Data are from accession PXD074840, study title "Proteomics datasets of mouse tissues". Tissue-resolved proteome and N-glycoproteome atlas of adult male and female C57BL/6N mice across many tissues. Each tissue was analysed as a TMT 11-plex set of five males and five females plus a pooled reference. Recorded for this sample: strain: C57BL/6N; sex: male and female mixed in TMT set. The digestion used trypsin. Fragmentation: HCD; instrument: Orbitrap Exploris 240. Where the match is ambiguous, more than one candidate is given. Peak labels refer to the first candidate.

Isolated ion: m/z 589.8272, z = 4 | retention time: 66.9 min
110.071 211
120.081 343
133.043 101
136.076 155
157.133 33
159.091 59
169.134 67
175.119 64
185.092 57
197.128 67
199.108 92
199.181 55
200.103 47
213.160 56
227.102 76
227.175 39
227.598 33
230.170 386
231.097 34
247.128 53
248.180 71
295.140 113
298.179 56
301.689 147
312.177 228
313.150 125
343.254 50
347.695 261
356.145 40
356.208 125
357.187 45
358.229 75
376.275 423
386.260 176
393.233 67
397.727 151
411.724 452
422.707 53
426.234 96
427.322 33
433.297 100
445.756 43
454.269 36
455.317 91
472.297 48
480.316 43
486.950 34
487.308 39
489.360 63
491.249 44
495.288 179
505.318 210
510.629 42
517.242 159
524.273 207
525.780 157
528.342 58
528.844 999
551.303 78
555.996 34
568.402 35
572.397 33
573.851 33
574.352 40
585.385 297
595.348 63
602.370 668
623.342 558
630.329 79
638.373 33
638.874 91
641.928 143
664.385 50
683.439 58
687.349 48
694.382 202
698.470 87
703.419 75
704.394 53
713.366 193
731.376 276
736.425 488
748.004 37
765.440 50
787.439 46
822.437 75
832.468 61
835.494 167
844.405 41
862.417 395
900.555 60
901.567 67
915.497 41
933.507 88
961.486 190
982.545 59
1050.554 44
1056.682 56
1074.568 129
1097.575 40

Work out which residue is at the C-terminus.
Lysine, symbol K.

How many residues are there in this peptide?
A total of 16 residues.

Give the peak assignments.
136.08 imm Y, 230.17 intact tag, 295.14 int. PSQ-H2O, 301.69 y3^2, 313.15 int. PSQ, 376.28 y1, 393.23 b1, 426.23 int. PSQL, 487.31 y2-H2O, 505.32 y2, 524.27 b2, 595.35 a3, 602.37 y3, 623.34 b3, 703.42 y4, 736.43 b4, 832.47 y5, 835.49 b5, 915.50 y6-H2O, 933.51 y6

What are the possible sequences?
1) [TMT6plex]-YMVLVPSQLYTETPEK[TMT6plex] (99%)

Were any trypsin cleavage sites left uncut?
No, none.